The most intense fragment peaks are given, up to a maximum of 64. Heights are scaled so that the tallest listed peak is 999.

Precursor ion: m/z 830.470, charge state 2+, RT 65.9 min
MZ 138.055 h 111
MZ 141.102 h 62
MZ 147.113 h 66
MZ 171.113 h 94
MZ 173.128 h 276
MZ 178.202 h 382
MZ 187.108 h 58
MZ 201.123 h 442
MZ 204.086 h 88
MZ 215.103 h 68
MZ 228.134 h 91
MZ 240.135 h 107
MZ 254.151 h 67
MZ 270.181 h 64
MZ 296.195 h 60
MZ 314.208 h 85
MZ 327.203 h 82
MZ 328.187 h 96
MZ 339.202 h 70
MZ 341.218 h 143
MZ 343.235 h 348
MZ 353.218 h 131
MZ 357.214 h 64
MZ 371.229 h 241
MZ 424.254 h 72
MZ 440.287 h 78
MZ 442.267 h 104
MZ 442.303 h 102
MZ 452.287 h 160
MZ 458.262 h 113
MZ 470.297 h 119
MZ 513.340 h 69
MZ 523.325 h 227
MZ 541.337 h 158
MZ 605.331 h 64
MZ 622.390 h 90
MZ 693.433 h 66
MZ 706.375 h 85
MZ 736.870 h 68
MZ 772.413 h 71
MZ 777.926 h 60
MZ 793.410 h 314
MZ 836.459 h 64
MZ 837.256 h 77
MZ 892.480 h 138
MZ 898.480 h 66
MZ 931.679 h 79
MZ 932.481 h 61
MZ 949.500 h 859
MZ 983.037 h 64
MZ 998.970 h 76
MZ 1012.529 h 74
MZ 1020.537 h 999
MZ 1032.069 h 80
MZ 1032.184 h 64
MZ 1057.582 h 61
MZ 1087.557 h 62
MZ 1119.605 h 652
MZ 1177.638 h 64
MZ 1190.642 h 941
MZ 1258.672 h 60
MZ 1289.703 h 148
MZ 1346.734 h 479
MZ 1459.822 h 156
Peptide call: TVIGVAVAGVSTFDPVK - very strong, 99%
PTMs: none; Order taken from the database: T1-V2, P15-V16
Fragment assignments: {"y1": 147.11, "IG internal": 171.11, "a2": 173.13, "VS internal": 187.11, "b2": 201.12, "GVA internal": 228.13, "VIG internal": 270.18, "b3-H2O": 296.20, "b3": 314.21, "GVAV internal": 327.20, "IGVA internal": 341.22, "y3": 343.24, "b4-H2O": 353.22, "b4": 371.23, "a5": 442.30, "b5-H2O": 452.29, "y4": 458.26, "b5": 470.30, "a6": 513.34, "b6-H2O": 523.33, "b6": 541.34, "y5": 605.33, "b7-H2O": 622.39, "b8-H2O": 693.43, "y6": 706.38, "y7": 793.41, "y8": 892.48, "y9-NH3": 932.48, "y9": 949.50, "y10": 1020.54, "y11": 1119.61, "y12": 1190.64, "y13": 1289.70, "y14": 1346.73, "y15": 1459.82}

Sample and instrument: Organism of origin: Physcomitrium patens. Peptidomic mass spectrometry of the moss Physcomitrella patens was used to validate translation of small open reading frames predicted in long non-coding RNAs. Sample conditions: material: gametophore; extract: endogenous peptides. Sample preparation did not include digestion with a protease. How were the spectra acquired? On Q Exactive HF, using HCD.